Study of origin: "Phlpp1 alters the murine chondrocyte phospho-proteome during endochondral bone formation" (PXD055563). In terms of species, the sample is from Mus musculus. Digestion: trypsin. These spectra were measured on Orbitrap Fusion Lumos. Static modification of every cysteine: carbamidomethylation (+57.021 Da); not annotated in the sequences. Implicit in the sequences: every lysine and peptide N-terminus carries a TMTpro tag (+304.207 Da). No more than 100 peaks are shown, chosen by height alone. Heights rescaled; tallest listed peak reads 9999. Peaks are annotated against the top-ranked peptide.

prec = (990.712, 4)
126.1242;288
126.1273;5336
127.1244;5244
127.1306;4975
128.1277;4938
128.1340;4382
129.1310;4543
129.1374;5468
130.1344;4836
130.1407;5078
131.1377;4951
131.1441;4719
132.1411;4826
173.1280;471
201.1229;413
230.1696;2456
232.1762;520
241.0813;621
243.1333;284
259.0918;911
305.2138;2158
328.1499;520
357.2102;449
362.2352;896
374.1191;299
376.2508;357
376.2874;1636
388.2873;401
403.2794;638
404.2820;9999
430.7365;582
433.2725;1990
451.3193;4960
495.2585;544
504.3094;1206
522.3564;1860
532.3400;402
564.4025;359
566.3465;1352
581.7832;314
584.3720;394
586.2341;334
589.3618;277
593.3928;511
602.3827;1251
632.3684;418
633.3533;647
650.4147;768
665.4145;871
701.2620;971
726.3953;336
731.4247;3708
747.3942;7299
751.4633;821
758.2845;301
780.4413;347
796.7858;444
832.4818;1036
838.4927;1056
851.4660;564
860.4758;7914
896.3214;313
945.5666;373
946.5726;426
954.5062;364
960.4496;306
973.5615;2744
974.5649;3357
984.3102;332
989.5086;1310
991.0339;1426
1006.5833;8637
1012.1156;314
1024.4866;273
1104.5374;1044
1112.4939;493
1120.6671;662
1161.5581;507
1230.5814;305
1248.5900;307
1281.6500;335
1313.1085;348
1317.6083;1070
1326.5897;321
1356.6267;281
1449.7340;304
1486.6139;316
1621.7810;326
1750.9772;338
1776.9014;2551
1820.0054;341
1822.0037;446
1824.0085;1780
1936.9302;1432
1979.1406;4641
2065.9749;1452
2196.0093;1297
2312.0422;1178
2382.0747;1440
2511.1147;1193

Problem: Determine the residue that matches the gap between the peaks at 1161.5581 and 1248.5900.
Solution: The residue mass of serine (S) is 87.0320, which matches the gap of 87.0319.

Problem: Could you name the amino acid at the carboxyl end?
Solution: Lysine [K].

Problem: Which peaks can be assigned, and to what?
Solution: 126.1242 = tag reporter | 126.1273 = tag reporter | 127.1244 = tag reporter | 127.1306 = tag reporter | 128.1277 = tag reporter | 128.1340 = tag reporter | 129.1310 = tag reporter | 129.1374 = tag reporter | 130.1344 = tag reporter | 130.1407 = tag reporter | 131.1377 = tag reporter | 131.1441 = tag reporter | 132.1411 = tag reporter | 305.2138 = tag ion | 328.1499 = int. PTE | 374.1191 = int. EED | 376.2874 = a_1 | 404.2820 = b_1 | 451.3193 = y_1 | 566.3465 = y_2 | 584.3720 = b_3-H2O | 586.2341 = int. PTEEE | 602.3827 = b_3 | 665.4145 = y_3 | 701.2620 = int. PTEEED | 731.4247 = b_4 | 780.4413 = y_4 | 954.5062 = y_6 | 960.4496 = y_14-NH3 2+ | 1024.4866 = y_15-H2O 2+ | 1104.5374 = b_7 | 1161.5581 = b_8 | 1230.5814 = b_9-H2O | 1248.5900 = b_9 | 1281.6500 = y_9 | 1313.1085 = y_20 2+ | 1317.6083 = b_10-H2O | 1356.6267 = y_21 2+ | 1776.9014 = y_13 | 1936.9302 = y_14 | 2065.9749 = y_15 | 2312.0422 = y_17

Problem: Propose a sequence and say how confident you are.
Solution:
#1 VPTEEEDGSSLEADMECPNQRPTESSDVDK (99%)

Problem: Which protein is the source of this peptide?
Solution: Heat shock protein 105 kDa (Hsph1, Q61699), residues 501 to 530.

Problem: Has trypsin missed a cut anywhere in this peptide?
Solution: It has none.

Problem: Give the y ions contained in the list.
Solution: y1, y2, y3, y4, y6, y9, y13, y14, y15, y17, y20 and y21.

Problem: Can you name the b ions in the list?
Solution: b1, b3, b4, b7, b8 and b9.